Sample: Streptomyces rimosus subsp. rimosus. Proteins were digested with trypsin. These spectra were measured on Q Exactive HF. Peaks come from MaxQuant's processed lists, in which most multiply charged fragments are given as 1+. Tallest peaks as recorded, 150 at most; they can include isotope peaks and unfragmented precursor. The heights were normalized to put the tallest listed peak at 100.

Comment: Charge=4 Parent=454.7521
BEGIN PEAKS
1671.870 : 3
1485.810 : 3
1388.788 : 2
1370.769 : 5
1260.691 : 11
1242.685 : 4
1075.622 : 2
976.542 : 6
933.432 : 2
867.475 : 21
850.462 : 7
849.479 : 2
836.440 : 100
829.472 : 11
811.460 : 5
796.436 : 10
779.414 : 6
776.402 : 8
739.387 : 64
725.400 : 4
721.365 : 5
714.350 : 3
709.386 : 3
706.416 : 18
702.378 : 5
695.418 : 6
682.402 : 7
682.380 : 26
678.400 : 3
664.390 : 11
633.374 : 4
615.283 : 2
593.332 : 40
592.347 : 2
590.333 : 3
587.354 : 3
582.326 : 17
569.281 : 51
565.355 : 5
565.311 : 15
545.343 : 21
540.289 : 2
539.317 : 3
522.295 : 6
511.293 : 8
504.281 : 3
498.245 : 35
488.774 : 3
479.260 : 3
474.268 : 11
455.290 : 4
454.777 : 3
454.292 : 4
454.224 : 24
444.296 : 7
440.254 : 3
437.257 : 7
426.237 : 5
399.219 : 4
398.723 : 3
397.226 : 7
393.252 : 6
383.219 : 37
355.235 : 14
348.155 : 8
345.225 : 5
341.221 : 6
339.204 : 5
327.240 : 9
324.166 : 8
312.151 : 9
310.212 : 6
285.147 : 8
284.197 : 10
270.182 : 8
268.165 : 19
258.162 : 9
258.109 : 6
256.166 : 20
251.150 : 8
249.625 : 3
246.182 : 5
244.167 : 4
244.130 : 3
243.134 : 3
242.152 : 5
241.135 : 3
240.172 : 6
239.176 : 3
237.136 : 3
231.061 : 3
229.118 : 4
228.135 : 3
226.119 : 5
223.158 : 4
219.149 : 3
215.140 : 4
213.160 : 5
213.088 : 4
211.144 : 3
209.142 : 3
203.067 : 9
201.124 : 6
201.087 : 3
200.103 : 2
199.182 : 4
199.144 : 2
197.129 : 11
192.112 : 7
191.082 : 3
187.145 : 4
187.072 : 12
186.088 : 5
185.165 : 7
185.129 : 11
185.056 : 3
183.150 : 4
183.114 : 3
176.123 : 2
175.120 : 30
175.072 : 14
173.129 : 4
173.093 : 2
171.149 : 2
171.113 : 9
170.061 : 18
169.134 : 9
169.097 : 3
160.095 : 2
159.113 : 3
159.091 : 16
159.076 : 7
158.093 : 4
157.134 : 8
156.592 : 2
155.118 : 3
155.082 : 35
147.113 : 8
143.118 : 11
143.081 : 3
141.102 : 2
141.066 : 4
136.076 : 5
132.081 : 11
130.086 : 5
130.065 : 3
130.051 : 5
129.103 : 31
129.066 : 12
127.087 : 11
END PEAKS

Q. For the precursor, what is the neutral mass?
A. By the relation M = (m/z − 1.00728) × 4, M is 1814.979 Da.

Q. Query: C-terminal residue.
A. R, that is, arginine.

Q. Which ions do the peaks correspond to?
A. 175.120: y1 +R; 156.592: y2++ +H; 383.219: y3 +A; 192.112: y3++; 498.245: y4 +D; 249.625: y4++; 569.281: y5 +A; 285.147: y5++; 739.387: y7 +GL; 836.440: y8 +P; 725.400: b6; 796.436: b7 +A; 398.723: b7++; 867.475: b8 +A; 158.093: y1-NH3; 397.226: b3-NH3; 779.414: b7-NH3; 258.162: a2; 242.152: internal-GLA; 256.166: internal-AAL; 258.109: internal-DAA; 268.165: internal-LPG; 339.204: internal-ALPG; 440.254: internal-KPVD; 159.091: imm. W; 160.095: imm. W 13C; 176.123: y1 13C

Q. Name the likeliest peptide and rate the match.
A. WVKPVDAALPGLADAHR
Match probability: 99%
Could also be: nothing close

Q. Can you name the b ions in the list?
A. b6, b7 and b8.

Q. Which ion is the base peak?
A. The ion y8 accounts for m/z 836.440: the last 8 residues (PGLADAHR), charge 1+.

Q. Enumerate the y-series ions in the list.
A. y1, y2, y3, y4, y5, y7 and y8.

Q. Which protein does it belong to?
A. 1-deoxy-D-xylulose-5-phosphate synthase (dxs2, A0ABY3YX40), residues 538 to 554.